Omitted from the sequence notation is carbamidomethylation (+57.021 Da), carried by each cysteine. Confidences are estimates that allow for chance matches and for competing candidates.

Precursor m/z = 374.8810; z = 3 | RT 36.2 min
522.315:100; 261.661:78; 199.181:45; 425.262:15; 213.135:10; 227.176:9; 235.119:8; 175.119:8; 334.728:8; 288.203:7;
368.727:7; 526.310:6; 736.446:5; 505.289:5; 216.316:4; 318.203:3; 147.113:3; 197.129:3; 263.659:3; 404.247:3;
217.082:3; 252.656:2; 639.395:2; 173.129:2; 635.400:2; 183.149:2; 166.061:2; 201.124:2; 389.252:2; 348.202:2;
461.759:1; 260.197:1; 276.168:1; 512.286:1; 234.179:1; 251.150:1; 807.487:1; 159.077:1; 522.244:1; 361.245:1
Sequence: VTDAPIHITR (strong, 90%)
Modifications: none | Elemental formula: C49H83N15O15 | Monoisotopic mass: 1121.6193 Da | Cleavages seen: 9 of 9 | From protein: CDKN2A interacting protein (CDKN2AIP, F1MTI2) | Protein positions: 275-284 | Protein's organism: Bos taurus | Precursor neutral mass: 1121.621 Da | Order not fixed by the main ion series: none
Identified fragments:
522.315:100 <?>; 261.661:78 <?>; 199.181:45 <?>; 425.262:15 <?>; 213.135:10 <?>; 227.176:9 <?>; 235.119:8 <?>; 175.119:8 <y1>; 334.728:8 <?>; 288.203:7 <?>;
368.727:7 <y6(2+)>; 526.310:6 <y4>; 736.446:5 <y6>; 505.289:5 <?>; 216.316:4 <?>; 318.203:3 <?>; 147.113:3 <?>; 197.129:3 <?>; 263.659:3 <y4(2+)>; 404.247:3 <y7(2+)>;
217.082:3 <?>; 252.656:2 <?>; 639.395:2 <y5>; 173.129:2 <a2>; 635.400:2 <?>; 183.149:2 <?>; 166.061:2 <?>; 201.124:2 <b2>; 389.252:2 <y3>; 348.202:2 <?>;
461.759:1 <y8(2+)>; 260.197:1 <?>; 276.168:1 <y2>; 512.286:1 <y9(2+)>; 234.179:1 <?>; 251.150:1 <?>; 807.487:1 <y7>; 159.077:1 <?>; 522.244:1 <?>; 361.245:1 <?>

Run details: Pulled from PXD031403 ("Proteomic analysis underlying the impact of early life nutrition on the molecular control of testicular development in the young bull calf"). Material from Bos taurus was analysed. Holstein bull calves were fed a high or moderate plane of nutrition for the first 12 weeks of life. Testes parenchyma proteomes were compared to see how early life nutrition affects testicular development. Proteolytic enzyme: trypsin. Recorded with HCD fragmentation (instrument: Q Exactive).